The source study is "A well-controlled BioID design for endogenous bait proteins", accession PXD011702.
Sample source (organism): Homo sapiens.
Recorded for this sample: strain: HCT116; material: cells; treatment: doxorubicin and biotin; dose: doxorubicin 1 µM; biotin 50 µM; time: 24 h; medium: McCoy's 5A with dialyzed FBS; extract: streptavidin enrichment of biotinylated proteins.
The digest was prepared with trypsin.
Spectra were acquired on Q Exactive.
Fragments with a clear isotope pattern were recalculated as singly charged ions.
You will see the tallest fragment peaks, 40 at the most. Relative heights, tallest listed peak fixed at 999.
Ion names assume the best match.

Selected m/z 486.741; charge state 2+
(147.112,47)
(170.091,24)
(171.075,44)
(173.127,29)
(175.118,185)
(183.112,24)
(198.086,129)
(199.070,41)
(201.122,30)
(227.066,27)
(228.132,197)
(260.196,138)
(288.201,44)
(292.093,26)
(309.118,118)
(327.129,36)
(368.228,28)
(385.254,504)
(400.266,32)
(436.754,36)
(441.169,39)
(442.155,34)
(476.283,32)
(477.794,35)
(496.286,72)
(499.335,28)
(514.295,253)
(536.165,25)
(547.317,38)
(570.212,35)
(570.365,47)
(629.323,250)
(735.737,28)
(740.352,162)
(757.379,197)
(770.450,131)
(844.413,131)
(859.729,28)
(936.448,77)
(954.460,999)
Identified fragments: 175.118 is y1 +R, 288.201 is y2 +L, 385.254 is y3 +P, 514.295 is y4 +E, 629.323 is y5 +D, 757.379 is y6 +Q, 844.413 is y7 +S, 368.228 is y3-NH3, 496.286 is y4-H2O, 740.352 is y6-NH3, 198.086 is b2-H2O, 199.070 is b2-NH3, 327.129 is b3-NH3, 441.169 is b4-H2O, 442.155 is b4-NH3, 570.212 is b5-H2O
Matches: {"QSQDEPLR": 0.99}
Mods: none
Elemental formula: C39H65N13O16
Calculated mass: 971.4672 Da
Explained intensity: 49%
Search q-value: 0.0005
Protein: TAR DNA-binding protein 43 (TARDBP, Q13148)
Position in protein: 182-189
Protein's organism: Homo sapiens
Precursor neutral mass: 971.467 Da